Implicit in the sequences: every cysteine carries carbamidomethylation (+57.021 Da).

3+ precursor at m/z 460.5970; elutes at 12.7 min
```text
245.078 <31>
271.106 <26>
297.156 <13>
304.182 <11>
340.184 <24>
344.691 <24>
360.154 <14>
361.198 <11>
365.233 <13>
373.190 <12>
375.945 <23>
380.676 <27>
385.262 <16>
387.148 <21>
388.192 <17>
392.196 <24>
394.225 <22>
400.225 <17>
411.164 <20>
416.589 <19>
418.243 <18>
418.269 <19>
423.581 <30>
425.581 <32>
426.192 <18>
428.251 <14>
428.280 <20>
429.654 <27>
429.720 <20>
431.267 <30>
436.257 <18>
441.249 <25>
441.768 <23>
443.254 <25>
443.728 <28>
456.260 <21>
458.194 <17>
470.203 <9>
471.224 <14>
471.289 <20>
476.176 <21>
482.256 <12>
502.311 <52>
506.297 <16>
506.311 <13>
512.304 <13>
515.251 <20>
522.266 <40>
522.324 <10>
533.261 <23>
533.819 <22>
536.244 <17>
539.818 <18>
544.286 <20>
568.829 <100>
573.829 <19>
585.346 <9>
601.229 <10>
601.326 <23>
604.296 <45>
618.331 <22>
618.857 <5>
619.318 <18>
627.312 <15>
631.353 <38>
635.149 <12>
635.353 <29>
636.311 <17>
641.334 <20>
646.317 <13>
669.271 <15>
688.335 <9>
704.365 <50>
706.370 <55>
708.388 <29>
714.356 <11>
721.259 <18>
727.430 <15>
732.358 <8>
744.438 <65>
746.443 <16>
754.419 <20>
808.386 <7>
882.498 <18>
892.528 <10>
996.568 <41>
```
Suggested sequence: DKAALHLEAGAKR
Certainty: very high
Modifications: none | Elemental formula: C59H102N20O18 | Monoisotopic mass: 1378.7681 Da | Error: +0.8 ppm | Share of listed intensity explained: 20% | Measured neutral mass: 1378.769 Da | Stretches of unproven order: D1-K2, A3-L5, G10-R13
Peak identities: {"y4+": 431.267, "y5+": 502.311, "y6+": 631.353, "y7+": 744.438, "y8++": 441.249, "y11++": 568.829, "b3-H2O+": 297.156, "b5-NH3+": 482.256, "b6-H2O+": 618.331, "b6-NH3+": 619.318}

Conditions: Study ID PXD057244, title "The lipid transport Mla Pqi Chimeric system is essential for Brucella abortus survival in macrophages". The analysed material came from Brucella abortus. The sample: material: cell lysate; extract: Strep-tag affinity pull-down of MpcA (MagStrep XT beads). Protease for the digest: trypsin. Acquired on timsTOF Pro.